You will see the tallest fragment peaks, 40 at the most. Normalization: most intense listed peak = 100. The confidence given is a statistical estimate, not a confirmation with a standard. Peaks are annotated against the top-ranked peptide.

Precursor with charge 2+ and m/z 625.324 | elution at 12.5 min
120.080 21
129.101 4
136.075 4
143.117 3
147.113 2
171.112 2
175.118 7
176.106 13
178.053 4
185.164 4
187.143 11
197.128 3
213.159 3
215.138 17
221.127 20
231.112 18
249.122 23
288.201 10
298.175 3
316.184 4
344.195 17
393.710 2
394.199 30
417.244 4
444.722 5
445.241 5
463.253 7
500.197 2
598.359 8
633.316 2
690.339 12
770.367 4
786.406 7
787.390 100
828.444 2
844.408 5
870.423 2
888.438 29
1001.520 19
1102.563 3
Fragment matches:
120.080  imm F
175.118  y1
187.143  internal-TI-28
197.128  internal-TI-18
215.138  internal-TI
221.127  a2
231.112  b2-18
249.122  b2
288.201  y2
298.175  internal-TIT-18
316.184  internal-TIT
344.195  b3-18
394.199  y7^2
417.244  y3
444.722  y8^2
445.241  b4-18
463.253  b4
500.197  internal-PGSEQ[+0.9840]
633.316  y5
690.339  y6
770.367  y7-17
787.390  y7
870.423  y8-18
888.438  y8
1001.520  y9
1102.563  y10
First choice: FTITPGSEQ[+0.9840]IR (prob. 0.99)
Intensity explained: 86%; Cleavages seen: 9 of 10; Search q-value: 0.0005; From protein: Probable aconitate hydratase, mitochondrial (aco2, Q54XS2); Protein positions: 401-411; Observed mass: 1248.633 Da

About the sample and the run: Species in the dataset: Dictyostelium discoideum and Salmonella enterica subsp. enterica serovar Typhimurium str. 14028S. The study asks how the Salmonella Typhimurium effectors SopB and SifA remodel the Salmonella-containing vacuole in the amoeba Dictyostelium discoideum. Fractions enriched in the vacuoles were isolated from amoebae infected with wild-type, sopB or sifA bacteria and analysed by gel-fractionated shotgun proteomics. Sample details: fraction: gel slice 4. The peptides come from proteins digested with trypsin. The fragmentation method was HCD, and the measurements were made on Q Exactive.